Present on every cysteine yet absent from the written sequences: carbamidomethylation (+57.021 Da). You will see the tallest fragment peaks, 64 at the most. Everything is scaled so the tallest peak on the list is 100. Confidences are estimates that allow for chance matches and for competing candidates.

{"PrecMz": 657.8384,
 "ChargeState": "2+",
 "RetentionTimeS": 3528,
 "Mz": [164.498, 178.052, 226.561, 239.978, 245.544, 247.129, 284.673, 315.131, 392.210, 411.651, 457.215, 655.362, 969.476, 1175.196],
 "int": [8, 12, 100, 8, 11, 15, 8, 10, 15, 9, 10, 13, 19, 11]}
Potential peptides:
* HFTAVVQEGVLD, fairly confident, 90%
Molecular formula: C59H91N15O19; Precursor mass error: +0.5 ppm; Explained intensity: 33%; Bonds covered: 5 of 11; Source protein: Malonyl CoA-acyl carrier protein transacylase (SAMN02745226_00609, A0A1M7S711); Taxon: Fervidobacterium gondwanense; Neutral mass: 1313.662 Da; Order not shown by the fragments: H1-A4, E8-G9, L11-D12
Fragment assignments: y2 247.13, internal QEG 315.13, b7 2+ 392.21, b4 457.22, b6 655.36, b9 969.48

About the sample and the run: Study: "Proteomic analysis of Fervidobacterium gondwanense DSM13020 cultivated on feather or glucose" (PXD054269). The sample was prepared from Fervidobacterium gondwanense DSM 13020. Experimental condition: strain: DSM 13020; genome: CP126501. The peptides result from digestion with trypsin. The mass spectrometer used for acquisition was Orbitrap Exploris 480.